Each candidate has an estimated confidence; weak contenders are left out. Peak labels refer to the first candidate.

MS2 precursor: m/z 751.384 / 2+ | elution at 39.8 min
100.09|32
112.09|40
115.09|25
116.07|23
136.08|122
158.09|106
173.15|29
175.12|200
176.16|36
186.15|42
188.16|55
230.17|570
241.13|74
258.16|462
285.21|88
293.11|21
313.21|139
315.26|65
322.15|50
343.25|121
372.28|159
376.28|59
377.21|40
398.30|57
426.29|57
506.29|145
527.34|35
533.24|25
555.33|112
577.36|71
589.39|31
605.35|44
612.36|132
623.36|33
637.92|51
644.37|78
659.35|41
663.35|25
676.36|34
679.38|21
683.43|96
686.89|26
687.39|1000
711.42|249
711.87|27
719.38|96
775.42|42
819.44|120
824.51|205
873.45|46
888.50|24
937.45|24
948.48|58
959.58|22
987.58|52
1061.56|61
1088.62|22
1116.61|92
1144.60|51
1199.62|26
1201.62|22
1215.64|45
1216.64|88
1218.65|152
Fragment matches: [(175.12, "y1"), (322.15, "y2"), (377.21, "b1"), (676.36, "b4"), (775.42, "b5"), (888.50, "b6"), (158.09, "y1-NH3"), (258.16, "y2-CH4SO"), (663.35, "y5-CH4SO"), (819.44, "y7-CH4SO"), (948.48, "y8-CH4SO"), (1061.56, "y9-CH4SO"), (426.29, "b2-CH4SO"), (555.33, "b3-CH4SO"), (612.36, "b4-CH4SO"), (711.42, "b5-CH4SO"), (824.51, "b6-CH4SO"), (987.58, "b7-CH4SO"), (1116.61, "b8-CH4SO"), (719.38, "p-CH4SO(2+)"), (112.09, "R-NH3 immonium"), (136.08, "Y immonium"), (230.17, "cleaved tag")]
Sequence: [+229.1629]-M[+15.9949]IEGVLYEM[+15.9949]R
Probability: 90%
Calculated monoisotopic mass: 1500.7519 Da | Cleavages seen: 6 of 9 | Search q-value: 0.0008

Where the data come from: The sample material stems from Mus musculus. Proteins were subjected to digestion with trypsin. For these measurements the instrument was Q Exactive and fragmentation was done by HCD.